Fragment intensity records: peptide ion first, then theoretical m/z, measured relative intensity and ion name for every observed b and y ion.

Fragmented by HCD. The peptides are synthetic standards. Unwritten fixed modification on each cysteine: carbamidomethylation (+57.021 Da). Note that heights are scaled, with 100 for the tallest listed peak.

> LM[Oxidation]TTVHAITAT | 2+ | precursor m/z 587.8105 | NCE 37
	120.066 <75> <y1>
	191.103 <30> <y2>
	261.127 <60> <b2>
	292.150 <5> <y3>
	350.178 <100> <b6^2+>
	362.174 <9> <b3>
	385.697 <52> <b7^2+>
	442.239 <3> <b8^2+>
	463.222 <7> <b4>
	492.763 <2> <b9^2+>
	531.268 <1> <y10^2+>
	562.291 <11> <b5>
	613.330 <11> <y6>
	699.349 <21> <b6>
	712.399 <2> <y7>
	770.387 <39> <b7>
	813.446 <2> <y8>
	883.471 <8> <b8>
	914.494 <4> <y9>
	984.518 <3> <b9>
	1055.555 <1> <b10>
	1061.530 <1> <y10>

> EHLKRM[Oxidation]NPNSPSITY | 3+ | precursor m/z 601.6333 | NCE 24
	182.081 <67> <y1>
	267.109 <4> <b2>
	283.129 <56> <y2>
	380.193 <3> <b3>
	396.213 <1> <y3>
	568.785 <1> <b9^2+>
	580.298 <1> <y5>
	612.301 <4> <b10^2+>
	660.828 <1> <b11^2+>
	704.344 <30> <b12^2+>
	760.886 <100> <b13^2+>
	768.896 <1> <y13^2+>
	811.409 <92> <b14^2+>
	925.467 <1> <b7>
	1223.595 <1> <b10>

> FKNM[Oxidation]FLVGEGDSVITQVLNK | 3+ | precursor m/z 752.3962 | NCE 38
	147.113 <52> <y1>
	261.156 <100> <y2>
	276.171 <5> <b2>
	374.240 <72> <y3>
	473.308 <45> <y4>
	537.249 <18> <b4>
	601.367 <26> <y5>
	684.317 <15> <b5>
	702.414 <90> <y6>
	797.401 <25> <b6>
	815.499 <88> <y7>
	896.470 <29> <b7>
	914.567 <16> <y8>
	1001.599 <15> <y9>
	1173.647 <7> <y11>

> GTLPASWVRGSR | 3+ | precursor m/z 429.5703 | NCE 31
	159.076 <2> <b2>
	175.119 <2> <y1>
	262.151 <1> <y2>
	319.172 <1> <y3>
	380.714 <1> <y6^2+>
	424.230 <9> <y7^2+>
	459.749 <17> <y8^2+>
	475.274 <1> <y4>
	484.769 <1> <b9^2+>
	508.275 <100> <y9^2+>
	556.796 <1> <b11^2+>
	564.817 <10> <y10^2+>
	574.342 <1> <y5>
	760.421 <1> <y6>
	847.453 <1> <y7>

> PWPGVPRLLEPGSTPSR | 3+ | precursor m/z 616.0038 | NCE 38
	175.119 <20> <y1>
	284.139 <21> <b2>
	359.204 <6> <y3>
	460.251 <1> <y4>
	604.305 <1> <y6>
	655.365 <8> <y12^2+>
	701.358 <25> <y7>
	704.899 <3> <y13^2+>
	733.410 <10> <y14^2+>
	781.936 <100> <y15^2+>
	790.436 <1> <b7>
	830.400 <4> <y8>
	874.976 <3> <y16^2+>
	943.484 <4> <y9>
	1056.568 <4> <y10>

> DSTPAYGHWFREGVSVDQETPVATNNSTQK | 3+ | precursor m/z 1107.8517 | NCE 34
	147.113 <12> <y1>
	203.066 <9> <b2>
	275.171 <9> <y2>
	376.219 <16> <y3>
	463.251 <14> <y4>
	472.204 <8> <b5>
	530.275 <6> <y10^2+>
	577.294 <19> <y5>
	691.337 <27> <y6>
	752.834 <15> <b13^2+>
	792.385 <34> <y7>
	802.368 <16> <b14^2+>
	829.348 <11> <b8>
	845.884 <10> <b15^2+>
	863.422 <54> <y8>
	895.418 <7> <b16^2+>
	952.932 <15> <b17^2+>
	962.490 <16> <y9>
	1016.961 <10> <b18^2+>
	1059.543 <100> <y10>
	1081.482 <10> <b19^2+>
	1132.006 <12> <b20^2+>
	1160.591 <27> <y11>
	1247.104 <6> <y22^2+>
	1289.633 <7> <y12>
	1315.633 <5> <y23^2+>
	1316.109 <10> <b24^2+>
	1417.692 <19> <y13>
	1425.676 <6> <y25^2+>
	1603.729 <6> <b14>
	1603.760 <6> <y29^2+>

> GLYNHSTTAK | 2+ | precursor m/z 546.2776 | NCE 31
	147.113 <52> <y1>
	171.113 <19> <b2>
	218.150 <18> <y2>
	319.198 <10> <y3>
	322.672 <6> <y6^2+>
	334.176 <14> <b3>
	379.693 <20> <y7^2+>
	420.245 <13> <y4>
	461.225 <100> <y8^2+>
	507.277 <34> <y5>
	517.767 <27> <y9^2+>
	585.278 <14> <b5>
	644.336 <48> <y6>
	672.310 <6> <b6>
	758.379 <47> <y7>
	874.405 <16> <b8>
	921.442 <56> <y8>
	945.442 <23> <b9>

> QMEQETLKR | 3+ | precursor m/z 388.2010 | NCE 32
	175.119 <100> <y1>
	208.653 <7> <y3^2+>
	259.176 <30> <y4^2+>
	260.106 <4> <b2>
	303.214 <97> <y2>
	323.698 <7> <y5^2+>
	387.727 <7> <y6^2+>
	389.149 <5> <b3>
	416.298 <84> <y3>
	452.248 <13> <y7^2+>
	517.346 <86> <y4>
	517.769 <4> <y8^2+>
	646.388 <59> <y5>
	774.447 <14> <y6>
	903.489 <5> <y7>

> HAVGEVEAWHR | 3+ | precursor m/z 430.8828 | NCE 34
	175.119 <75> <y1>
	209.103 <66> <b2>
	249.632 <10> <y3^2+>
	285.151 <12> <y4^2+>
	308.172 <17> <b3>
	312.178 <47> <y2>
	365.193 <42> <b4>
	494.236 <100> <b5>
	498.257 <58> <y3>
	569.294 <87> <y4>
	593.304 <46> <b6>
	698.337 <54> <y5>

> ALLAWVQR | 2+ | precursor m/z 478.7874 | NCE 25
	175.119 <7> <y1>
	185.128 <81> <b2>
	294.666 <9> <y4^2+>
	298.213 <40> <b3>
	303.178 <9> <y2>
	330.185 <2> <y5^2+>
	369.250 <12> <b4>
	386.727 <24> <y6^2+>
	402.246 <26> <y3>
	443.269 <3> <y7^2+>
	555.329 <3> <b5>
	588.325 <81> <y4>
	654.397 <1> <b6>
	659.362 <100> <y5>
	772.446 <87> <y6>
	885.531 <1> <y7>

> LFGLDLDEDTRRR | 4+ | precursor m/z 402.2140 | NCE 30
	175.119 <41> <y1>
	196.794 <4> <y4^3+>
	244.164 <1> <y3^2+>
	261.160 <13> <b2>
	278.151 <4> <y6^3+>
	294.688 <43> <y4^2+>
	316.493 <3> <y7^3+>
	318.181 <13> <b3>
	331.220 <2> <y2>
	352.202 <11> <y5^2+>
	354.188 <4> <y8^3+>
	392.530 <2> <y9^3+>
	416.723 <48> <y6^2+>
	430.225 <3> <y10^3+>
	431.265 <1> <b4>
	449.232 <2> <y11^3+>
	474.236 <52> <y7^2+>
	498.255 <1> <y12^3+>
	530.778 <50> <y8^2+>
	546.292 <5> <b5>
	588.292 <100> <y9^2+>
	644.834 <14> <y10^2+>
	673.345 <37> <y11^2+>

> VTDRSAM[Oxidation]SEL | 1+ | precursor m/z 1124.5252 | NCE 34
	201.123 <13> <b2>
	316.150 <11> <b3>
	472.251 <100> <b4>
	559.283 <34> <b5>
	630.321 <29> <b6>
	809.382 <66> <y7>
	993.431 <25> <b9>